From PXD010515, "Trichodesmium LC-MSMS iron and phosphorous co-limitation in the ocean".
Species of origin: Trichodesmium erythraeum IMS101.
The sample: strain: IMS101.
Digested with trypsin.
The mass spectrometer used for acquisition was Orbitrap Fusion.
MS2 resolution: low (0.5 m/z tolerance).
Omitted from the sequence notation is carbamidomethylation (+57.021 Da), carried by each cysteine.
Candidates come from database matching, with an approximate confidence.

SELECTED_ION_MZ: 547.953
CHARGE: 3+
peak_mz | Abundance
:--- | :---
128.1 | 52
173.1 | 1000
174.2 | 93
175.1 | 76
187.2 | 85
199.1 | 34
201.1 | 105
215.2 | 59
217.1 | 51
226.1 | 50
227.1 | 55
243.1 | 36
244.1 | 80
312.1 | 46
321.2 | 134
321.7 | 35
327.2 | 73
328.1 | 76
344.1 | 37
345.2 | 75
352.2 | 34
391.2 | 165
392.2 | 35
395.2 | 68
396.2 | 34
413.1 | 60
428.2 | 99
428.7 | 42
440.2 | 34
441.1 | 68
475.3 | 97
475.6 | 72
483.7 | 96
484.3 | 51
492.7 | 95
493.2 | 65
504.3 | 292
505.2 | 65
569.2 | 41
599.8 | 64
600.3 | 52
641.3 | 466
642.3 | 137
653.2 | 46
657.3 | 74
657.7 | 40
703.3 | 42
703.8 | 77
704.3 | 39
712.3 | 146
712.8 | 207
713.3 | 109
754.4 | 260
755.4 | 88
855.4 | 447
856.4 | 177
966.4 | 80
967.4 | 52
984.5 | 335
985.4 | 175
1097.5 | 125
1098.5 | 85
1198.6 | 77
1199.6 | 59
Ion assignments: 173.1: a2 | 201.1: b2 | 312.1: b3-NH3 | 321.2: y5^2+ | 391.2: y3 | 392.2: y3 M+1 | 428.2: y7^2+ | 483.7: y8-H2O^2+ | 492.7: y8^2+ | 504.3: y4 | 505.2: y4 M+1 | 599.8: y10^2+ | 641.3: y5 | 642.3: y5 M+1 | 657.3: y11^2+ | 712.3: y12-H2O^2+ | 754.4: y6 | 755.4: y6 M+1 | 855.4: y7 | 856.4: y7 M+1 | 984.5: y8 | 985.4: y8 M+1 | 1097.5: y9 | 1098.5: y9 M+1 | 1198.6: y10 | 1199.6: y10 M+1
Rank 1: SIQDTLETLHLSER, 99%
Modified residues: none
Matched intensity: 67%
Backbone bonds with an ion: 10 of 13
Protein: Uncharacterized protein (Tery_1093, Q116W5)
Position in protein: 338-351
Organism: Trichodesmium erythraeum
Stretches of unproven order: S1-I2, S12-R14